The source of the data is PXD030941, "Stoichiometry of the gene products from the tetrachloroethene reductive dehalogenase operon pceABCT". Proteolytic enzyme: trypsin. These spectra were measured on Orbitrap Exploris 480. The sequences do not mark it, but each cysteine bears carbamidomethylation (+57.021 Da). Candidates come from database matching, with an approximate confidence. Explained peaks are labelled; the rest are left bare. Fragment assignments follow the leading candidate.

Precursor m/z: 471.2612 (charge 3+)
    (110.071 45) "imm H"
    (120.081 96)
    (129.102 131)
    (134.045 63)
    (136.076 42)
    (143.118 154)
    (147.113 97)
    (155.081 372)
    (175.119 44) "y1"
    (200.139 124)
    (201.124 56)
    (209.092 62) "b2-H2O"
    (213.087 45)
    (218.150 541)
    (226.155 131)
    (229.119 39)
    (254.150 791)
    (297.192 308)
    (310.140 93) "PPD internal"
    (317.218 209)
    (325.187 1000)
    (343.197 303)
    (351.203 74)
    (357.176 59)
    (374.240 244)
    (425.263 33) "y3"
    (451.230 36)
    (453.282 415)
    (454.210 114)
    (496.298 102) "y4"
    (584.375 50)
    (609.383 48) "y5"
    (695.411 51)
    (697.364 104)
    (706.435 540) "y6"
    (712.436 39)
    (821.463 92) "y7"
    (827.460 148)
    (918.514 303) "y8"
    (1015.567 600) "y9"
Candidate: EPGLPPDPLAHLR - 0.99
Monoisotopic mass: 1410.7619 Da | Mass error: -0.1 ppm | Explained intensity: 25% | Bonds covered: 8 of 12 | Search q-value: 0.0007 | Order not shown by the fragments: E1-L4, H11-L12